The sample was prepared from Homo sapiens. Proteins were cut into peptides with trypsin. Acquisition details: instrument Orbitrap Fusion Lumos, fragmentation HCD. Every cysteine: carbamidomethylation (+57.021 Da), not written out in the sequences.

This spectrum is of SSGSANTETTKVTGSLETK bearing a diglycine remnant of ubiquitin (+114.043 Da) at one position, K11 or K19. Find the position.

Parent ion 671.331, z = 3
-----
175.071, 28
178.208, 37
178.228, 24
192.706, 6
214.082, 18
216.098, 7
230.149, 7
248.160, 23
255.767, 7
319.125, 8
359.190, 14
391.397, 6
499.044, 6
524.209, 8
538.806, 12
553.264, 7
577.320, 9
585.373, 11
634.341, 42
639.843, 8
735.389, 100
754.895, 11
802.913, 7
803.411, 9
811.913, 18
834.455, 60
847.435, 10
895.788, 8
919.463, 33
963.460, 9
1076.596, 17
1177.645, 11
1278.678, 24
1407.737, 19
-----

Site: K11. Peptide: SSGSANTETTK(+114.04)VTGSLETK. Checked against y6 at 634.341, y7 at 735.389 and y8 at 834.455: K11 fits, no fit for K19.

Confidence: almost certain, 99%
Assignments: {"175.071": "b2", "214.082": "b3-H2O", "216.098": "int(NT)", "230.149": "y2-H2O", "248.160": "y2", "319.125": "b4", "359.190": "y3-H2O", "538.806": "y9++", "577.320": "y5", "634.341": "y6", "639.843": "y11++", "735.389": "y7", "754.895": "y13++", "802.913": "y14-H2O++", "803.411": "y14-NH3++", "811.913": "y14++", "834.455": "y8", "847.435": "y15++", "919.463": "y17++", "1076.596": "y9", "1177.645": "y10", "1278.678": "y11", "1407.737": "y12"}